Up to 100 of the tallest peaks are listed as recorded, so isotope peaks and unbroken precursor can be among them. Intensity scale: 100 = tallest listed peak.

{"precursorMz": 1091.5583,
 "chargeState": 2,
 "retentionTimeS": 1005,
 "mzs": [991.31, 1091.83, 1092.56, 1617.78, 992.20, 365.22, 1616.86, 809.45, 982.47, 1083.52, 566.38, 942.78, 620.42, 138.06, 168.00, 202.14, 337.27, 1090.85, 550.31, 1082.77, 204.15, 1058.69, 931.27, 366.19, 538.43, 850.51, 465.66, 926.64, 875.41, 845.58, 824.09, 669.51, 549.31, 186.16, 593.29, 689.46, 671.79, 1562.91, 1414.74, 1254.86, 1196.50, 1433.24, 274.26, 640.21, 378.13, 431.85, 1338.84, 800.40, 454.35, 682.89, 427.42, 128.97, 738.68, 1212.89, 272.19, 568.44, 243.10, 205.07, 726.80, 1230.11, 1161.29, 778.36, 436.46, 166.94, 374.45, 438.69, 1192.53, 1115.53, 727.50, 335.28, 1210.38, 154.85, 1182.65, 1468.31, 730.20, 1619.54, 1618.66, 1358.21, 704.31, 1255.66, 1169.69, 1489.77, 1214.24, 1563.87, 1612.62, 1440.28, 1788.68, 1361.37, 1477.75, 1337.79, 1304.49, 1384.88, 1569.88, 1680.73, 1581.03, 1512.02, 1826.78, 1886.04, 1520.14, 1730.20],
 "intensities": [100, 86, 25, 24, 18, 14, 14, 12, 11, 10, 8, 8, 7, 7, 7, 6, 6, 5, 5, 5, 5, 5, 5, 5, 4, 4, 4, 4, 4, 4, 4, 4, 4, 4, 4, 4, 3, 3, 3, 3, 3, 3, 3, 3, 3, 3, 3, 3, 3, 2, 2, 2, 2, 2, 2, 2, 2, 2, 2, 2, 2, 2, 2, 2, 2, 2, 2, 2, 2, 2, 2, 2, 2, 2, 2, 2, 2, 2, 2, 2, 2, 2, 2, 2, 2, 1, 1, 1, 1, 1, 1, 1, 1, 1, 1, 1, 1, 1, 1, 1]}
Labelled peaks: 335.28 y3; 620.42 y6; 845.58 y8; 1616.86 y16; 942.78 y19++; 991.31 y20++; 202.14 b2; 566.38 b6; 1562.91 b16; 1414.74 y14-H2O; 378.13 b4-H2O; 549.31 b6-NH3; 538.43 a6; 809.45 a9; 982.47 y20-H2O++ or y20-NH3++; 1082.77 precursor-H2O++; 1083.52 precursor-NH3++; 1563.87 b16 isotope
Best match: SNPPGIPSSGSSRLPQPSTTSK, probability 90%
PTMs: none
Elemental formula: C91H152N28O34
Precursor error: -0.2 ppm
Intensity explained: 36%
Backbone bonds with an ion: 6 of 21
Organism: Mus musculus
Order taken from the database: S1-N2, P4-I6, P7-L14, P15-Q16, P17-T19, T20-K22

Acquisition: The sample comes from Mus musculus. The proteins had been digested by trypsin. Setup: Orbitrap Fusion Lumos, HCD. Expect fragment mass errors of up to 0.5 m/z.